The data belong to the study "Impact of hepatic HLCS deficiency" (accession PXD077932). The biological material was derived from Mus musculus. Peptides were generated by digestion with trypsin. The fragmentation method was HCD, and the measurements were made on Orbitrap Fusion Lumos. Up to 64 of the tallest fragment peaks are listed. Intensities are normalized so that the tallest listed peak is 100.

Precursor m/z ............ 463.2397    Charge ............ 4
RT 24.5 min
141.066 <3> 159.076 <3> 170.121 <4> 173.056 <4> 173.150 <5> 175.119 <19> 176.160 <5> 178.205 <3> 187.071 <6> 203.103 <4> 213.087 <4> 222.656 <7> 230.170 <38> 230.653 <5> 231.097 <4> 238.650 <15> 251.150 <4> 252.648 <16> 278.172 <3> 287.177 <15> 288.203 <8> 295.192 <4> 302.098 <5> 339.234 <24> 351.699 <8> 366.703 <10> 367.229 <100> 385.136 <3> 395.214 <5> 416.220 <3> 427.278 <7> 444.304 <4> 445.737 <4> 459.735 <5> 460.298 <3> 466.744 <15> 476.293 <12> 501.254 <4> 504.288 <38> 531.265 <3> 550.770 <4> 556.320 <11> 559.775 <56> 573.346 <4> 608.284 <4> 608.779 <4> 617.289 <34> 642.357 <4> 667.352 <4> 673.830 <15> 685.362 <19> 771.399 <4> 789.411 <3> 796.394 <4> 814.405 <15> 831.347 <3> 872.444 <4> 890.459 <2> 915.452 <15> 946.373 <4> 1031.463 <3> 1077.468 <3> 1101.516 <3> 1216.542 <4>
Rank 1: (+229.16)-HHLDGETEEERIR
Assignment confidence: 99%
Calculated monoisotopic mass: 1848.9281 Da | Mass error: +0.8 ppm | Explained intensity: 86% | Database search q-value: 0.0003 | From protein: Glutathione S-transferase Mu 1 (Gstm1, P10649) | Position in protein: 84-96 | Neutral mass: 1848.930 Da | Order not shown by the fragments: none
Identified fragments: 159.076 = internal GE-28 | 173.056 = internal DG | 175.119 = y1 | 187.071 = internal GE | 203.103 = internal ET-28 | 213.087 = internal ET-18 | 222.656 = y3(2+) | 230.170 = whole tag | 231.097 = internal ET | 251.150 = internal HL | 252.648 = b2(2+) | 278.172 = y4-18(2+) | 287.177 = y4(2+) | 288.203 = y2 | 302.098 = internal DGE | 339.234 = a1 | 351.699 = y5(2+) | 366.703 = b4(2+) | 367.229 = b1 | 395.214 = b5(2+) | 416.220 = y6(2+) | 427.278 = y3-17 | 444.304 = y3 | 459.735 = b6(2+) | 466.744 = y7(2+) | 476.293 = a2 | 501.254 = b7-18(2+) | 504.288 = b2 | 531.265 = y8(2+) | 550.770 = y9-18(2+) | 556.320 = y4-17 | 559.775 = y9(2+) | 573.346 = y4 | 608.284 = y10-18(2+) | 608.779 = y10-17(2+) | 617.289 = y10(2+) | 673.830 = y11(2+) | 685.362 = y5-17 | 814.405 = y6-17 | 915.452 = y7-17 | 1101.516 = y9-17 | 1216.542 = y10-17